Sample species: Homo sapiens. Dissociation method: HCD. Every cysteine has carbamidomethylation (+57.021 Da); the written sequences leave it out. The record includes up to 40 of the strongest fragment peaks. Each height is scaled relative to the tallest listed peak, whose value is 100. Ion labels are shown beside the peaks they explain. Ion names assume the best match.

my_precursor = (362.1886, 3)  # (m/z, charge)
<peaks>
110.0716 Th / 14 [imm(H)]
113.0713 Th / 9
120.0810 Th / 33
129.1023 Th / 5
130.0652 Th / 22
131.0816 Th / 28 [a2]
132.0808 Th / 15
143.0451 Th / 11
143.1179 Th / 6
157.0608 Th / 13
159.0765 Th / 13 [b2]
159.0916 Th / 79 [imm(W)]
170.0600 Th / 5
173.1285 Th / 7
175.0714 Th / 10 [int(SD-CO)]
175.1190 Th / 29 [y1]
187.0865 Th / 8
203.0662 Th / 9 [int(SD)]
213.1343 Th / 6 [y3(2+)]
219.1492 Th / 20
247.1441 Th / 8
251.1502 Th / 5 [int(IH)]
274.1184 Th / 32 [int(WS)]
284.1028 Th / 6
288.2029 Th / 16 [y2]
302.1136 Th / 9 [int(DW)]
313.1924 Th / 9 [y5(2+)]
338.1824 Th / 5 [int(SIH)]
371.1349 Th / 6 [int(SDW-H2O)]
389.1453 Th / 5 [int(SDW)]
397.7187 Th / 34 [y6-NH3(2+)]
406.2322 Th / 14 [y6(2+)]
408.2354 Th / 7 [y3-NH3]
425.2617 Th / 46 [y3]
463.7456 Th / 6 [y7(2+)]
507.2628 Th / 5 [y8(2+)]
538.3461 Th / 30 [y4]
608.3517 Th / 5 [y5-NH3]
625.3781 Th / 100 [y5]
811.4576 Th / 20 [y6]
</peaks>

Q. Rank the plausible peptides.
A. ASDWSIHLR 99%

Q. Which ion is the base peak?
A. That peak, m/z 625.3781, is y5: the last 5 residues (SIHLR), charge 1+.

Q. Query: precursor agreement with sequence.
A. Taking 362.1893 as the calculated m/z, the error equals -2.0 ppm.

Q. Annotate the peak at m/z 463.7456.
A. m/z 463.7456 = y7(2+); the last 7 residues (DWSIHLR), charge 2+.